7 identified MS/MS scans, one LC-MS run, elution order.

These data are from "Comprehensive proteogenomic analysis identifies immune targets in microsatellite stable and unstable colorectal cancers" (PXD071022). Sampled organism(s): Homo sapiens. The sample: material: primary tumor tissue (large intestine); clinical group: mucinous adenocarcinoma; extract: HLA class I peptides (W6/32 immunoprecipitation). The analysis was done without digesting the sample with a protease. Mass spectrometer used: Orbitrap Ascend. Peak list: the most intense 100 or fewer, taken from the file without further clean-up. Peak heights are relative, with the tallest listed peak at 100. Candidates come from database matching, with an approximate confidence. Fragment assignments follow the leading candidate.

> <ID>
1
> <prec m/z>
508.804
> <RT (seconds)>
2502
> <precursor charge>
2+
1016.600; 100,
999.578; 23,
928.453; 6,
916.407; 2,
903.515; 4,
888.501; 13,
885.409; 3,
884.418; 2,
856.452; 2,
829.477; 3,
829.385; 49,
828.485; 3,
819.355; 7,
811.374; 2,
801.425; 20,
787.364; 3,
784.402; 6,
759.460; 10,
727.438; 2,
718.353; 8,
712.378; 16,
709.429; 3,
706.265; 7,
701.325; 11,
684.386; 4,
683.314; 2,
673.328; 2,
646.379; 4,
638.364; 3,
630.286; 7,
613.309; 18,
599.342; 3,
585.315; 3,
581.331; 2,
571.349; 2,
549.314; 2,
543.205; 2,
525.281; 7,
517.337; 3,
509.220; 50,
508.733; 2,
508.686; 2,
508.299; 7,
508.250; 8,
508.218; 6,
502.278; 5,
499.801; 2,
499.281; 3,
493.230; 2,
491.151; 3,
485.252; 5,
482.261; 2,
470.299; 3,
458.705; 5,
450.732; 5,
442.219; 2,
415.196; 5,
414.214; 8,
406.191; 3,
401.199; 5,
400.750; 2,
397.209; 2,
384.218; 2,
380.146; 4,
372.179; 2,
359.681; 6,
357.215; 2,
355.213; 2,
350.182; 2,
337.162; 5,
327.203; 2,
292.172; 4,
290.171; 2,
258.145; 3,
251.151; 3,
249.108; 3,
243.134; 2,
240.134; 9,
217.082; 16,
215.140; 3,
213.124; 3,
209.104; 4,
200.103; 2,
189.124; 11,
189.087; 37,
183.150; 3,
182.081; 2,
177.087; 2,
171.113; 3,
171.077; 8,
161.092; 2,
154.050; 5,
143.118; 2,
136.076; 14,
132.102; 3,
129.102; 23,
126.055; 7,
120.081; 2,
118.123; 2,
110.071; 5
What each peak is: y1 = 132.102; y2 = 189.124; y3 = 290.171; y5 = 517.337; y6 = 646.379; y7 = 759.460; y8 = 888.501; b2 = 258.145; b6 = 727.438; b7 = 828.485; y2-H2O = 171.113; b2-H2O = 240.134; b4-H2O = 482.261; b6-H2O = 709.429; b6-H2O²⁺ = 355.213; precursor-H2O²⁺ = 499.801; precursor = 1016.600
Rank 1: KELEKVTGI (90%)
Elemental formula: C45H81N11O15 | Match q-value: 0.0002 | Species: Homo sapiens
Another precursor seems to contribute: SEYIHAQVA (2+), giving b2 = 217.082; b3 = 380.146; b4 = 493.230; y5 = 525.281; b5 = 630.286; y6 = 638.364; b6 = 701.325; y7 = 801.425; b7 = 829.385; b8 = 928.453

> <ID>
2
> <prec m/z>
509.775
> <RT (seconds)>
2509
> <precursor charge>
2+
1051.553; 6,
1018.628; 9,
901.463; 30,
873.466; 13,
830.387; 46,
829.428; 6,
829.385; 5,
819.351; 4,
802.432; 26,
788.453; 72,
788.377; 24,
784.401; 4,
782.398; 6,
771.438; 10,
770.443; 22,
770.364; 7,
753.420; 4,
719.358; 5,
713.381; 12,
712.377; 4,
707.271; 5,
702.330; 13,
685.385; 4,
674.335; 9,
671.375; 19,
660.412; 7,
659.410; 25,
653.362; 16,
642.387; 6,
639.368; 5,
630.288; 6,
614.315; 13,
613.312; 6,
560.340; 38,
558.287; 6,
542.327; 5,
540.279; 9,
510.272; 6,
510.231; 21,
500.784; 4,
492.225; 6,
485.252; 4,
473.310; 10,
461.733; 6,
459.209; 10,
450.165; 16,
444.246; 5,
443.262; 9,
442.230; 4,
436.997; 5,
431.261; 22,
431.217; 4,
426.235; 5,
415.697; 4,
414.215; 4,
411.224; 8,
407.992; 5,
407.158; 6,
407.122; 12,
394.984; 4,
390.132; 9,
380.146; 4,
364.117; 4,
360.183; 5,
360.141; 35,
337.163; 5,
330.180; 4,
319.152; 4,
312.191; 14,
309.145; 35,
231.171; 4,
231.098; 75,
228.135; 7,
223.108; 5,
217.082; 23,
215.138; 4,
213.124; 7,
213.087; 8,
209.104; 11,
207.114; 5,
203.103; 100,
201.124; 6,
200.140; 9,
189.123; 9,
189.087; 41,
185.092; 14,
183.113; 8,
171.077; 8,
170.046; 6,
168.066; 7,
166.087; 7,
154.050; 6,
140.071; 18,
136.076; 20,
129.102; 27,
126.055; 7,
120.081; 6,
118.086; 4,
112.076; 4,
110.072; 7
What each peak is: y1 = 118.086; y2 = 231.171; y4 = 473.310; y5 = 560.340; y6 = 659.410; y7 = 788.453; b2 = 231.098; b3 = 360.141; b4 = 459.209; b6 = 674.335; b7 = 788.377; b8 = 901.463; y5-H2O = 542.327; y6-NH3 = 642.387; y7-H2O = 770.443; b2-H2O = 213.087; b7-H2O = 770.364; b8-H2O²⁺ = 442.230; a2 = 203.103; a4 = 431.217; a8 = 873.466; int. SKN = 330.180; int. SKNL = 443.262; int. EVSK = 444.246; y6 isotope = 660.412
Rank 1: TEEVSKNLV (99%)
Elemental formula: C43H75N11O17 | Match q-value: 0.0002 | Species: Homo sapiens

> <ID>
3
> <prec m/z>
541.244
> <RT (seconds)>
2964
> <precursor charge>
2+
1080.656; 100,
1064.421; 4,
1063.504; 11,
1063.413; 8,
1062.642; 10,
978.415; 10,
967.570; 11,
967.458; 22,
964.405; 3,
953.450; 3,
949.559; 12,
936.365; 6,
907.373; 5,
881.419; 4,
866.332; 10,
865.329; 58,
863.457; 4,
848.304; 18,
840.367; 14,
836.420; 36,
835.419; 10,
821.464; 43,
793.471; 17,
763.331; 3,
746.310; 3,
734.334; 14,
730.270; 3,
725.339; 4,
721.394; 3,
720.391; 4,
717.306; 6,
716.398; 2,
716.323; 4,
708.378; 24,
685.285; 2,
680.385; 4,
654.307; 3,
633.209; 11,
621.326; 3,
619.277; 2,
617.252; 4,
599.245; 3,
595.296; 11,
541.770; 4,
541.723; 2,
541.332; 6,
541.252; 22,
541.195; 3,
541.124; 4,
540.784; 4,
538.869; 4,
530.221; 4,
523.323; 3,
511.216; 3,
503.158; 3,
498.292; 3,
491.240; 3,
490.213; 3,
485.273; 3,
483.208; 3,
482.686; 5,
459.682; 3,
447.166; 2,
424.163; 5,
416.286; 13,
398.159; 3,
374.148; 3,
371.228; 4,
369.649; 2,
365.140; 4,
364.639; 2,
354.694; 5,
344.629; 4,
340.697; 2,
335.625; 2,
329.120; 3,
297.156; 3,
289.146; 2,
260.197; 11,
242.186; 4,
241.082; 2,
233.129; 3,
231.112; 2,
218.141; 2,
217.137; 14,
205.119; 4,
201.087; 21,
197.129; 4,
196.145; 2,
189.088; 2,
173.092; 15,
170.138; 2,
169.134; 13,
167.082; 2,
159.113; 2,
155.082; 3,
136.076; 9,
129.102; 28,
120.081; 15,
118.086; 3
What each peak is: y1 = 118.086; y2 = 205.119; y8 = 734.334; b2 = 201.087; b6 = 619.277; b8 = 763.331; b10 = 964.405; y8-H2O = 716.323; y8-NH3 = 717.306; a2 = 173.092; immonium F = 120.081
Rank 1: AEFPSSGSNSV (90%)
Elemental formula: C45H68N12O19 | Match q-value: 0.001 | Species: Homo sapiens

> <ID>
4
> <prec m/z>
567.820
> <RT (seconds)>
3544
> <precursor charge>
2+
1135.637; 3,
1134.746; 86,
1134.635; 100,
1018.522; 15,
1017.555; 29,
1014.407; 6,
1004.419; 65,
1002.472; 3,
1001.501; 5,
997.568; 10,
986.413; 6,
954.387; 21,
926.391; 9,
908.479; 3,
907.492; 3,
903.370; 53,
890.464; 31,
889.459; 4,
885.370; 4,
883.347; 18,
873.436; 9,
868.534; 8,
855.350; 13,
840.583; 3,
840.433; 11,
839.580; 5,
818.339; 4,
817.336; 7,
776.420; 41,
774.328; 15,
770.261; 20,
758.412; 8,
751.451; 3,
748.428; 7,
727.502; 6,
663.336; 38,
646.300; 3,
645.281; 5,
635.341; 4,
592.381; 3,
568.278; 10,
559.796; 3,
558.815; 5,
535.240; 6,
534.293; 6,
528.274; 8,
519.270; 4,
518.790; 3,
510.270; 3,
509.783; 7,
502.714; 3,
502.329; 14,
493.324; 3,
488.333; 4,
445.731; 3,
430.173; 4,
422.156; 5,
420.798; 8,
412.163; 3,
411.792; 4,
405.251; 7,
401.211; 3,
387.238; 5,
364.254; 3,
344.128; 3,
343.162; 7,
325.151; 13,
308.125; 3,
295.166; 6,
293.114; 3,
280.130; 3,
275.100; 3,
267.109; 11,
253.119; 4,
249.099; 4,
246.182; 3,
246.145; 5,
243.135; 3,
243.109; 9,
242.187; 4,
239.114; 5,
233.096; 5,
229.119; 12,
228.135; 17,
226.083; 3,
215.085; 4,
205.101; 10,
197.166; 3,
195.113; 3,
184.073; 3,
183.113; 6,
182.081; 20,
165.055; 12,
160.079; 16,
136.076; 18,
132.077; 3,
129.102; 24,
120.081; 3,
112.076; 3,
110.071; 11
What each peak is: y2 = 246.182; y5 = 592.381; y7 = 868.534; y8 = 997.568; b2 = 267.109; b3 = 430.173; b7 = 889.459; b8 = 1017.555; b2-H2O = 249.099; b3-H2O = 412.163; a2 = 239.114; precursor-H2O²⁺ = 558.815; precursor = 1134.635; immonium H = 110.071; immonium F = 120.081; immonium Y = 136.076; precursor isotope = 1135.637
Rank 1: HEYLKAFKV (90%)
Elemental formula: C55H83N13O13 | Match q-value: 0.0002 | Species: Homo sapiens
Another precursor seems to contribute: KLYEEINQV (2+), giving b2 = 242.187; y2 = 246.145; b3 = 405.251; b4 = 534.293; b5 = 663.336; b6 = 776.420; b7 = 890.464; b8 = 1018.522

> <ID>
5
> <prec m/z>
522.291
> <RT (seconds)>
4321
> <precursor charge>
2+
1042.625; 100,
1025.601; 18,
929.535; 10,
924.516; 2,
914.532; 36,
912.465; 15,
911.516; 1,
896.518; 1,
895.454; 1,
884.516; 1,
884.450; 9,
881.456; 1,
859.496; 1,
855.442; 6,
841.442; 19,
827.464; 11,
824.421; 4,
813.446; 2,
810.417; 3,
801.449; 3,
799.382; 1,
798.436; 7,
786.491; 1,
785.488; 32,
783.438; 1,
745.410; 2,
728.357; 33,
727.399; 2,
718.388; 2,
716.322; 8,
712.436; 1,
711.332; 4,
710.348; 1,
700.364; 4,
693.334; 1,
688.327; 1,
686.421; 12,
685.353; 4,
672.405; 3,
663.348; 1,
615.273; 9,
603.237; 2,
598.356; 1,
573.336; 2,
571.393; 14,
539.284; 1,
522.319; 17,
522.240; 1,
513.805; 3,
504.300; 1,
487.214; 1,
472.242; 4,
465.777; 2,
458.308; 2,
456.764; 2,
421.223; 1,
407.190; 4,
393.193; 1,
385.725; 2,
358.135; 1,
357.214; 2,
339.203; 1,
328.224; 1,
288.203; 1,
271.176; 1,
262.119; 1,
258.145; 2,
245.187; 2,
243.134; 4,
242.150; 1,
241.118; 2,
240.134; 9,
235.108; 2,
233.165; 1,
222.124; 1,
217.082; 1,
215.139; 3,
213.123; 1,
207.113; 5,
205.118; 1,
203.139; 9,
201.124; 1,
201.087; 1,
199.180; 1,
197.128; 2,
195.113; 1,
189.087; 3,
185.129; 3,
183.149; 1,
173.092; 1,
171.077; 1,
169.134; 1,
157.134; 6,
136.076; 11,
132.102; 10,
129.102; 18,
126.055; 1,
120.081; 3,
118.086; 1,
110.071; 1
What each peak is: y1 = 132.102; y2 = 203.139; b2 = 258.145; b4 = 487.214; b5 = 615.273; b6 = 728.357; b7 = 841.442; b7²⁺ = 421.223; y2-H2O = 185.129; b2-H2O = 240.134; b2-NH3 = 241.118; b4-H2O²⁺ = 235.108; b6-H2O = 710.348; b6-NH3 = 711.332; b7-NH3 = 824.421; b8-NH3 = 895.454; a6 = 700.364; a7 = 813.446; int. NDQ = 358.135
Rank 1: KENDQILAI (99%)
Elemental formula: C45H78N12O16 | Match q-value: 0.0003 | Species: Homo sapiens

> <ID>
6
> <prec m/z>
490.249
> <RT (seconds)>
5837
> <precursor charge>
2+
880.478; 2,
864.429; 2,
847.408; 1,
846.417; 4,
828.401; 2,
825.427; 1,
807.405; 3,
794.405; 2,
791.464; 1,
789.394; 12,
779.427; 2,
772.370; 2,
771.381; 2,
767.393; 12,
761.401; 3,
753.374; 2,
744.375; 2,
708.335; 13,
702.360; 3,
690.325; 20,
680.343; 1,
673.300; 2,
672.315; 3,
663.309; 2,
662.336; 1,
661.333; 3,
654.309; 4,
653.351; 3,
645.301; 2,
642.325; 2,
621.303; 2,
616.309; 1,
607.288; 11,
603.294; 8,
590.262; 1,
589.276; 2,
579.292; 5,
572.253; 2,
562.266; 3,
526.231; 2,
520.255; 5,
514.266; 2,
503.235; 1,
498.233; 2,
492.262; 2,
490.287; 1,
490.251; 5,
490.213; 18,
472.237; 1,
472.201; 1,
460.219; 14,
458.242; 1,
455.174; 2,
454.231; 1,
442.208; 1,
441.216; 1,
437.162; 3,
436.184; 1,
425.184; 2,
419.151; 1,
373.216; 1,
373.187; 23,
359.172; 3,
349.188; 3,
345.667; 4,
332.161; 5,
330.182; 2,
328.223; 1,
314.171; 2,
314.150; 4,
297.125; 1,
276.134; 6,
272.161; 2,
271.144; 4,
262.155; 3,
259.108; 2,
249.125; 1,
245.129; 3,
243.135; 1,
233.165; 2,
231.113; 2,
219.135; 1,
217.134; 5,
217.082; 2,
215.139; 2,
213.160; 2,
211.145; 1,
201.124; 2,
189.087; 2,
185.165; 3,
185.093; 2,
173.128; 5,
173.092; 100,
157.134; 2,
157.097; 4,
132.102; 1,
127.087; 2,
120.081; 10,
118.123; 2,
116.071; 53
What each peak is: y1 = 116.071; y2 = 173.092; y3 = 272.161; b2 = 185.093; b3 = 332.161; b4 = 460.219; b5 = 607.288; b6 = 708.335; b7 = 807.405; b8 = 864.429; b3-H2O = 314.150; b4-H2O = 442.208; b5-H2O = 589.276; b5-NH3 = 590.262; b6-H2O = 690.325; b7-H2O = 789.394; b8-H2O = 846.417; b8-NH3 = 847.408; a2 = 157.097; a5 = 579.292; a6 = 680.343; precursor²⁺ = 490.251; int. TV-CO = 173.128; int. TV = 201.124; int. PF-CO = 217.134; int. FT-H2O = 231.113; int. PF = 245.129; int. FT = 249.125; int. FQ = 276.134; int. PFQ = 373.187; int. PFQF = 520.255; int. PFQFT = 621.303; immonium F = 120.081
Rank 1: SPFQFTVGP (99%)
Elemental formula: C47H66N10O13 | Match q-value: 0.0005

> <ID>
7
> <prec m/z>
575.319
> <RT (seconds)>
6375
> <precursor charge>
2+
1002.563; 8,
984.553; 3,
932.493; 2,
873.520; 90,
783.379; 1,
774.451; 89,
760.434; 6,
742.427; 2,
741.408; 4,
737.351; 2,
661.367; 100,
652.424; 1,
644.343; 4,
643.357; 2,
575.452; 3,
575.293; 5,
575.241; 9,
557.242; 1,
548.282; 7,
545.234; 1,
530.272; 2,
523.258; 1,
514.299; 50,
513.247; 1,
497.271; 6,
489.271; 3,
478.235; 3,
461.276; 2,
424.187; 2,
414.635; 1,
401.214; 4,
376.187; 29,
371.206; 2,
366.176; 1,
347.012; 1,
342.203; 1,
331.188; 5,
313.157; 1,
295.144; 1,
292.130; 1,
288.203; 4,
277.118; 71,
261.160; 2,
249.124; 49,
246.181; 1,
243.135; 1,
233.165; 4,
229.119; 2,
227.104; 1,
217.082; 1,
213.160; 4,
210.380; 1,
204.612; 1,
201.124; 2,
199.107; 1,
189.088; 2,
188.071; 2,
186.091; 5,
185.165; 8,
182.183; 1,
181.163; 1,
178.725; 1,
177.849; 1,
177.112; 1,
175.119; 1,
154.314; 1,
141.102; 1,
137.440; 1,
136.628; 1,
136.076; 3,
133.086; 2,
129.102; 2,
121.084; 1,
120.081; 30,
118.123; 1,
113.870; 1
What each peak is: y2 = 288.203; y4 = 514.299; y5 = 661.367; y5²⁺ = 331.188; y6 = 774.451; y7 = 873.520; y8 = 1002.563; b2 = 277.118; b3 = 376.187; b4 = 489.271; y4-NH3 = 497.271; y5-H2O = 643.357; y5-NH3 = 644.343; y8-H2O = 984.553; a2 = 249.124; a4 = 461.276; int. VI-CO = 185.165; int. PE-CO = 199.107; int. EV-CO = 201.124; int. VI = 213.160; int. PE = 227.104; int. EV = 229.119; int. IF-CO = 233.165; int. IF = 261.160; int. EVI = 342.203; int. FPER = 530.272; immonium F = 120.081; immonium F isotope = 121.084
Rank 1: FEVIFPERI (99%)
Elemental formula: C56H84N12O14 | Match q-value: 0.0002 | Species: Homo sapiens